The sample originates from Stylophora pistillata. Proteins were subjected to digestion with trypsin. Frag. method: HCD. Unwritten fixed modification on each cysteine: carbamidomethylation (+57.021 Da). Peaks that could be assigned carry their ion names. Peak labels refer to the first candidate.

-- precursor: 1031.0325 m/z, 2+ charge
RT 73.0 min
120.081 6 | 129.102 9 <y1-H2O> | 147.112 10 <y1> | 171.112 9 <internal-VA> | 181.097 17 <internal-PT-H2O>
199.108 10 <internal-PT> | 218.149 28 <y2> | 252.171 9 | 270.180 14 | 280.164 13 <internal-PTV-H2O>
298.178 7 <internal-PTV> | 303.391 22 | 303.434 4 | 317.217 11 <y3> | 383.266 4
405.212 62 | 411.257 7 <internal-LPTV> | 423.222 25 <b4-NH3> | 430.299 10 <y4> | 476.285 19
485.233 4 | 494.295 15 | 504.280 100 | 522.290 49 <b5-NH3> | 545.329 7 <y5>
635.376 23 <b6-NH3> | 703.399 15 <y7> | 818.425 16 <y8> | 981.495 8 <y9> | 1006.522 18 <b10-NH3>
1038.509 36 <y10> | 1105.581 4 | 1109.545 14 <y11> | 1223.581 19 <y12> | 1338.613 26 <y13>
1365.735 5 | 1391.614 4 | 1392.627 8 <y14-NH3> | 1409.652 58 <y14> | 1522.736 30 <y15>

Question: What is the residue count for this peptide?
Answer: 20 residues.

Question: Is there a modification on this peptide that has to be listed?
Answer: No.

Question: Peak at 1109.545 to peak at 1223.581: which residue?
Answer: A residue mass of 114.043, that of asparagine (N), matches the observed gap of 114.036.

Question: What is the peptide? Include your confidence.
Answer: QLPTVIADNAGYDSADLVAK
Estimated confidence: confident, 99%

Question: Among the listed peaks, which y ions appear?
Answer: y1, y2, y3, y4, y5, y7, y8, y9, y10, y11, y12, y13, y14 and y15.

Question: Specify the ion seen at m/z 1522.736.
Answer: m/z 1522.736 is identified as y15, representing the last 15 residues (IADNAGYDSADLVAK), charge 1+.

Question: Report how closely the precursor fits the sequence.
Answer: Calculation gives m/z 1031.0286, hence an error of +3.8 ppm.